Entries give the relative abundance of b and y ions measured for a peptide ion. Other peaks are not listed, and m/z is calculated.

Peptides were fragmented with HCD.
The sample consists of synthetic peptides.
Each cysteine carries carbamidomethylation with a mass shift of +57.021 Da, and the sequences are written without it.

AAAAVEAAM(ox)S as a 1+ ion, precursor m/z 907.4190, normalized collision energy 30
143.081 80 b2
214.119 500 b3
253.085 400 y2
285.156 999 b4
324.122 260 y3
384.224 559 b5
395.159 200 y4
513.267 839 b6
524.202 170 y5
584.304 799 b7
623.271 90 y6
655.341 440 b8
802.376 50 b9

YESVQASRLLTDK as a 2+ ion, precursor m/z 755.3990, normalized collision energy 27
147.113 999 y1
293.113 500 b2
363.187 500 y3
609.346 999 y11^2
673.867 999 y12^2
903.526 500 y8
1031.584 999 y9
1147.611 500 b10
1217.685 500 y11
1363.685 500 b12

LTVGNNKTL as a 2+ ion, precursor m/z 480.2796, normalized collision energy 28
132.102 170 y1
215.139 959 b2
233.150 170 y2
361.245 100 y3
364.208 50 b7^2
371.229 20 b4
373.214 350 y7^2
414.732 60 b8^2
423.738 80 y8^2
475.287 80 y4
485.272 10 b5
589.330 130 y5
599.315 20 b6
646.352 909 y6
727.410 120 b7
745.420 999 y7
828.457 130 b8
846.468 380 y8

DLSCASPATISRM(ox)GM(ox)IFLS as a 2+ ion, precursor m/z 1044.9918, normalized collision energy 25
219.134 160 y2
229.118 220 b2
316.150 160 b3
366.202 170 y3
476.181 160 b4
479.286 50 y4
547.218 639 b5
634.250 999 b6
728.370 210 y13^2
731.303 60 b7
732.334 110 b14^2
802.340 240 b8
805.852 629 b15^2
830.379 240 y7
862.394 909 b16^2
887.420 90 y16^2
903.388 210 b9
930.936 120 y17^2
935.928 789 b17^2
986.480 260 y8
987.478 110 y18^2
992.470 599 b18^2
1016.472 190 b10
1073.512 709 y9
1186.596 230 y10
1259.605 90 b12
1287.644 180 y11
1406.640 80 b13
1455.733 529 y13
1542.766 100 y14

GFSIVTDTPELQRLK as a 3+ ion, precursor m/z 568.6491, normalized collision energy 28
147.113 20 y1
205.097 170 b2
260.197 10 y2
292.129 150 b3
405.213 20 b4
416.298 20 y3
442.272 110 y7^2
492.795 180 y8^2
544.357 30 y4
550.309 90 y9^2
600.833 480 y10^2
650.367 999 y11^2
657.441 40 y5
706.909 210 y12^2
750.425 719 y13^2
786.483 20 y6
883.536 200 y7
984.584 60 y8
1099.611 50 y9
1200.658 60 y10

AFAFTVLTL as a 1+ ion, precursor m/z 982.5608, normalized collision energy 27
219.113 326 b2
233.150 326 y2
290.150 456 b3
437.218 239 b4
538.266 630 b5
637.334 999 b6
750.419 586 b7

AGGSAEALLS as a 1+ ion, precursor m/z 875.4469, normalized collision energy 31
186.087 60 b3
219.134 50 y2
273.119 220 b4
344.156 230 b5
473.199 500 b6
544.236 999 b7
657.320 719 b8
770.404 110 b9

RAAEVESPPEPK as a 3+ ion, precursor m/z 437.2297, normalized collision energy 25
147.113 40 y1
214.616 20 b4^2
244.166 320 y2
264.150 30 b5^2
284.160 430 y5^2
299.183 70 b3
327.676 130 y6^2
328.672 40 b6^2
372.188 50 b7^2
373.208 20 y3
428.225 999 b4
470.261 410 y4
527.294 899 b5
567.314 799 y5
654.346 659 y6
656.336 609 b6
743.368 220 b7
783.388 180 y7

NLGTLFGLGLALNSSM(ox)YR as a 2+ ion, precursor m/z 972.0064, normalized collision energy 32
175.119 140 y1
228.134 999 b2
285.156 290 b3
338.182 120 y2
386.203 529 b4
485.218 50 y3
499.287 120 b5
572.250 100 y4
646.356 90 b6
659.282 190 y5
703.377 50 b7
722.866 20 y13^2
773.325 330 y6
816.461 40 b8
873.483 30 b9
886.409 330 y7
957.446 549 y8
986.567 20 b10
1057.604 20 b11
1070.530 200 y9
1127.551 869 y10
1240.635 180 y11
1297.657 709 y12
1444.725 450 y13
1557.809 110 y14
1658.857 20 y15
1715.879 60 y16